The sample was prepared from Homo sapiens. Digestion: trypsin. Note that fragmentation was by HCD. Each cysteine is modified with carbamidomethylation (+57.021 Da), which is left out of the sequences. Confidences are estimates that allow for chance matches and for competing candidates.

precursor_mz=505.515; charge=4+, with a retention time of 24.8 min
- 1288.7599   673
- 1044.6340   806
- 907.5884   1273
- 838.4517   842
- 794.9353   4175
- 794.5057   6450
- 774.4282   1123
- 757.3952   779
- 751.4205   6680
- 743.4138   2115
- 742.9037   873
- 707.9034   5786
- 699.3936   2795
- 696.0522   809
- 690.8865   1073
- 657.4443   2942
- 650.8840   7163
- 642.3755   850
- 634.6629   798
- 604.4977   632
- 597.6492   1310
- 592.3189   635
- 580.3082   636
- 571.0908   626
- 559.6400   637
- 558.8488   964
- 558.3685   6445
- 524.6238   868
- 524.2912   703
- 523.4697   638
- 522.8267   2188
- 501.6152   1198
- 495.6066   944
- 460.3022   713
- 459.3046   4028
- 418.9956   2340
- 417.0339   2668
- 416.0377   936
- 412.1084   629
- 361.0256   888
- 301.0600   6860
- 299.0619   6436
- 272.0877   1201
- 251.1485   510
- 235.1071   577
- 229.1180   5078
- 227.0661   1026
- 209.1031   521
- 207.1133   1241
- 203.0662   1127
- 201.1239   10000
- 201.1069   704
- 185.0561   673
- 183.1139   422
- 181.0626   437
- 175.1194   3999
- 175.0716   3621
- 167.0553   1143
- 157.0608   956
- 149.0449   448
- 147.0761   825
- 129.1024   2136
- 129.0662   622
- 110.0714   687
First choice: VEDSSSNGQAHIHVVGVKR (99%)
Modifications: none | Formula: C84H139N29O29 | Source protein: AT-rich interactive domain-containing protein 2 (ARID2, Q68CP9) | Organism: Homo sapiens | Precursor neutral mass: 2018.031 Da
Matched peaks: {"y1": 175.1194, "y4": 459.3046, "y5": 558.3685, "y6": 657.4443, "y7": 794.5057, "y8": 907.5884, "y9": 1044.6340, "y9^2+": 522.8267, "y12^2+": 650.8840, "y13^2+": 707.9034, "y14^2+": 751.4205, "y15^2+": 794.9353, "y16^2+": 838.4517, "y17^3+": 597.6492, "b2": 229.1180, "y12-17^2+": 642.3755, "y13-17^2+": 699.3936, "y14-17^2+": 742.9037, "a2": 201.1239, "internal SS-28": 147.0761, "internal SS-18": 157.0608, "internal SS": 175.0716, "internal DS-18": 185.0561, "internal DS": 203.0662, "internal AH": 209.1031, "internal HI": 251.1485, "imm. H": 110.0714}